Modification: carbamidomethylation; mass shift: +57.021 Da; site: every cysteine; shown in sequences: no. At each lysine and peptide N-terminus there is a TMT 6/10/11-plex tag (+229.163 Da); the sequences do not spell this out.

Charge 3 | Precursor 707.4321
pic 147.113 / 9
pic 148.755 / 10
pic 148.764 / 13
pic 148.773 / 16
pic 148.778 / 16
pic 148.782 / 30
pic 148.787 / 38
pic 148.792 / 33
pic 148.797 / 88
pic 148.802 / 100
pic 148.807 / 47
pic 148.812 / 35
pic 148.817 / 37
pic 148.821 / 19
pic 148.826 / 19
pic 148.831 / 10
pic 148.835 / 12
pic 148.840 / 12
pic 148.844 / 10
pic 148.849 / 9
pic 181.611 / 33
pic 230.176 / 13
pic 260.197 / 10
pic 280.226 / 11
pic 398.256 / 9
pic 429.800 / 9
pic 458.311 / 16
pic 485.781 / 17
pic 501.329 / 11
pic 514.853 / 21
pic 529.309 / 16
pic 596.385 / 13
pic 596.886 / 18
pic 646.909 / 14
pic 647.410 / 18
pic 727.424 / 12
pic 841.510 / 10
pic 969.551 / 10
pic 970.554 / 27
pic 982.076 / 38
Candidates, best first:
* KLASGLYTWLPTGVR | 0.90
Chemical formula: C94[13C]8H164N22[15N]2O24 | Monoisotopic mass: 2119.2559 Da | Precursor error: +8.7 ppm | Backbone bonds with an ion: 6 of 14 | Source protein: Proline--tRNA ligase (proS, Q8X8W2) | Location: 34-48 | Species: Escherichia coli | Order taken from the database: K1-S4, W9-L10, P11-R15
Identified fragments: 429.800 is b4++, 458.311 is b5++, 514.853 is b6++, 529.309 is y5, 596.385 is b7++, 596.886 is b7++ 13C, 646.909 is b8++, 647.410 is b8++ 13C

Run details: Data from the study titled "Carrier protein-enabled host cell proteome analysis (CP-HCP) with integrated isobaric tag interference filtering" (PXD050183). Sample: Escherichia coli. The sample: strain: DH5-alpha; material: cell lysate digest; medium: LB broth. The protease used was trypsin. Run on Orbitrap Fusion, fragmented with HCD.